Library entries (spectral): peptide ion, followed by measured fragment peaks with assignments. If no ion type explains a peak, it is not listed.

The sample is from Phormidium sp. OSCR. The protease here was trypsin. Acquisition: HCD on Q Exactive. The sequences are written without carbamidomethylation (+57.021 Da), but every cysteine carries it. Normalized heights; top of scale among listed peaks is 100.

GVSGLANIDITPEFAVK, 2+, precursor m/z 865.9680
120.081 25 [immonium F]
129.102 27 [a2]
147.113 11 [y1]
171.112 9 [internal GL]
186.088 12 [internal AN]
187.144 14 [internal IT-28]
197.129 26 [internal IT-18]
215.139 54 [internal IT]
227.103 11 [internal PE]
228.135 10 [internal NI]
258.145 19 [internal SGL]
283.140 15 [b4-18]
301.152 9 [b4]
312.192 14 [internal ITP]
317.218 10 [y3]
386.243 27 [a5]
414.241 14 [b5]
445.211 10 [internal PEFA]
457.279 15 [a6]
464.289 16 [y4]
485.275 12 [b6]
544.276 11 [internal PEFAV]
582.289 20 [b7-17]
690.383 64 [y6]
695.375 12 [b8-17]
791.430 44 [y7]
904.516 32 [y8]
1019.541 100 [y9]
1132.628 35 [y10]
1246.668 49 [y11]
1317.704 46 [y12]
Confidence: 99%

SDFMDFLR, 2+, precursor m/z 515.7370
86.097 24 [immonium L/I]
104.053 2 [immonium M]
120.081 100 [immonium F]
158.092 3 [y1-17]
175.071 16 [a2]
175.119 17 [y1]
203.066 22 [b2]
235.107 8 [internal DF-28]
263.102 3 [internal DF]
271.176 3 [y2-17]
288.203 4 [y2]
332.123 2 [b3-18]
350.134 8 [b3]
394.143 4 [internal DFM]
435.271 24 [y3]
533.272 2 [y4-17]
550.298 44 [y4]
681.338 31 [y5]
828.406 15 [y6]
Confidence: 99%

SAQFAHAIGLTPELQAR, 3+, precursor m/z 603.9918
84.045 15 [immonium E-18]
86.097 70 [immonium L/I]
101.071 24 [immonium Q]
102.055 3 [immonium E]
110.071 14 [immonium H]
120.081 22 [immonium F]
131.081 26 [a2]
143.117 15 [internal IG-28]
158.092 4 [y1-17]
159.076 16 [b2]
171.112 11 [internal IG]
175.118 32 [y1]
181.096 9 [internal TP-18]
197.128 6 [internal LT-18]
199.107 15 [internal TP]
209.103 4 [internal AH]
215.138 11 [internal LT]
227.102 16 [internal PE]
272.159 6 [internal GLT]
287.136 6 [b3]
357.199 34 [y6^2]
374.214 4 [y3]
487.297 37 [y4]
505.240 3 [b5]
616.337 25 [y5]
642.301 11 [b6]
713.398 100 [y6]
814.439 6 [y7]
826.417 11 [b8]
883.436 15 [b9]
996.512 10 [b10]
Confidence: 99%